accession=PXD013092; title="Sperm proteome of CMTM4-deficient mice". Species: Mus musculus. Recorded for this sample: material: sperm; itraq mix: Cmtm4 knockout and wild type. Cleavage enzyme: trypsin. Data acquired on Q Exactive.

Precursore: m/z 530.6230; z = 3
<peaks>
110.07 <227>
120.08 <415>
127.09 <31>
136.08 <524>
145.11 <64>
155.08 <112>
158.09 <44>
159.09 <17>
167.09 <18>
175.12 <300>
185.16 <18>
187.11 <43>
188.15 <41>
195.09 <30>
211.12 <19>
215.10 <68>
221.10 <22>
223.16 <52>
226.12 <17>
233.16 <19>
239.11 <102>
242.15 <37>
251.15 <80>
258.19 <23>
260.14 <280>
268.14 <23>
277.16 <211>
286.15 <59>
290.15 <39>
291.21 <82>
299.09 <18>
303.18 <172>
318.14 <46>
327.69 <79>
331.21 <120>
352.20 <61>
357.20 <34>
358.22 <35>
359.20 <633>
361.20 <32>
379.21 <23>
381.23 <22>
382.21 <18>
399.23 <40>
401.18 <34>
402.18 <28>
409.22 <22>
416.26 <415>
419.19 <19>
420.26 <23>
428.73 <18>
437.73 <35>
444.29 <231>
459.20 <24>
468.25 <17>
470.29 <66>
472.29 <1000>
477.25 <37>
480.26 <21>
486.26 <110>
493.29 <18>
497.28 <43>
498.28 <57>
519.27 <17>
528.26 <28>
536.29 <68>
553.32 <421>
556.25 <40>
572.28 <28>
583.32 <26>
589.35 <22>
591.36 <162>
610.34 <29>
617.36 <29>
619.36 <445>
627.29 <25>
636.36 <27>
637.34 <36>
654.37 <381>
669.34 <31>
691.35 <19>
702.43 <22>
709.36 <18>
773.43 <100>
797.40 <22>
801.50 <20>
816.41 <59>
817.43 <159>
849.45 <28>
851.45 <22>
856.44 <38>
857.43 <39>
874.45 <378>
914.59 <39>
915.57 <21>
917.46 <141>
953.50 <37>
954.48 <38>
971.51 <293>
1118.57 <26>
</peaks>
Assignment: (+144.10)-DVLFPGYTHLQR
Assignment confidence: high
Other contenders: none in contention
Modified residues: an iTRAQ 4-plex tag on the N-terminus
Chemical formula: C71[13C]3H112N19[15N]O19
Error: -0.7 ppm
Intensity explained: 85%
Bond coverage: 11 of 11
Protein's organism: Mus musculus
Measured neutral mass: 1588.847 Da
Marked peaks: 110.07 (immonium H); 120.08 (immonium F); 127.09 (internal-PG-CO); 136.08 (immonium Y); 145.11 (whole tag); 155.08 (internal-PG); 158.09 (y1-NH3); 175.12 (y1); 211.12 (internal-TH-CO); 221.10 (internal-TH-H2O); 223.16 (internal-HL-CO); 239.11 (internal-TH); 242.15 (internal-LQ); 251.15 (internal-HL); 260.14 (b1); 277.16 (y4++); 286.15 (y2-NH3); 303.18 (y2); 318.14 (internal-PGY); 327.69 (y5++); 331.21 (a2); 352.20 (internal-THL); 359.20 (b2); 379.21 (internal-HLQ); 399.23 (y3-NH3); 402.18 (internal-YTH); 409.22 (y6++); 416.26 (y3); 419.19 (internal-PGYT); 428.73 (y7-H2O++); 437.73 (y7++); 444.29 (a3); 459.20 (internal-GYTH); 472.29 (b3); 477.25 (y8-H2O++); 480.26 (internal-THLQ); 486.26 (y8++); 536.29 (y4-NH3); 553.32 (y4); 556.25 (internal-PGYTH); 591.36 (a4); 619.36 (b4); 636.36 (y5-H2O); 637.34 (y5-NH3); 654.37 (y5); 669.34 (internal-PGYTHL); 773.43 (b6); 817.43 (y6); 856.44 (y7-H2O); 857.43 (y7-NH3); 874.45 (y7); 953.50 (y8-H2O); 954.48 (y8-NH3); 971.51 (y8); 1118.57 (y9)